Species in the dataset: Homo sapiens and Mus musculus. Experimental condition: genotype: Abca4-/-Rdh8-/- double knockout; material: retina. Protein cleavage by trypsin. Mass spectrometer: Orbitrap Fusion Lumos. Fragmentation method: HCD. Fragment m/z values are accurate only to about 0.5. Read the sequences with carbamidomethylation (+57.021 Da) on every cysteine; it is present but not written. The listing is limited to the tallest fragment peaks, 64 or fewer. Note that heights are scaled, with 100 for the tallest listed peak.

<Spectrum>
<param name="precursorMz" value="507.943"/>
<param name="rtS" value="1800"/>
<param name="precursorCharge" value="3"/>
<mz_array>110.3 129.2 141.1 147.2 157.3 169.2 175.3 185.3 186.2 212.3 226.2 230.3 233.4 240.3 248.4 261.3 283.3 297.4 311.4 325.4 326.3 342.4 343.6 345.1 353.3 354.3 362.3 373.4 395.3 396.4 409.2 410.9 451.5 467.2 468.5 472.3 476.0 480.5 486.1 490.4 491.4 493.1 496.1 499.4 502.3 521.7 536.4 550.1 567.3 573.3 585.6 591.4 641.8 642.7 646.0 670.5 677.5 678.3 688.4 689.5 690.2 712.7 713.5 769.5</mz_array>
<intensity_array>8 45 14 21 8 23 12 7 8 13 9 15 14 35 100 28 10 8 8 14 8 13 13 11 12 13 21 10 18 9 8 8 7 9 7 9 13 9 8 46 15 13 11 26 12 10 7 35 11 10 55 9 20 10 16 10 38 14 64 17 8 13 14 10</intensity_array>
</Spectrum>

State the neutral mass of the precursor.
The calculation (m/z − 1.00728) × 3 returns 1520.807 Da.

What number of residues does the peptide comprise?
The peptide is 18 residues long.

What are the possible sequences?
PAALAGGPAKPGGTGGSR
Reliability: high, 99%

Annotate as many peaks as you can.
a2 141.1, b2 169.2, y1 175.3, a3 212.3, b3 240.3, b4 353.3, b12-H2O++ 486.1, y11++ 493.1, parent-H2O+++ 502.3, y13++ 550.1, y14++ 585.6, y7 591.4, y15++ 641.8, y16++ 677.5, y8 688.4, y8 isotope 689.5

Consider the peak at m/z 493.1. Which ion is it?
Assignment for m/z 493.1: y11++, i.e. the last 11 residues (PAKPGGTGGSR), charge 2+.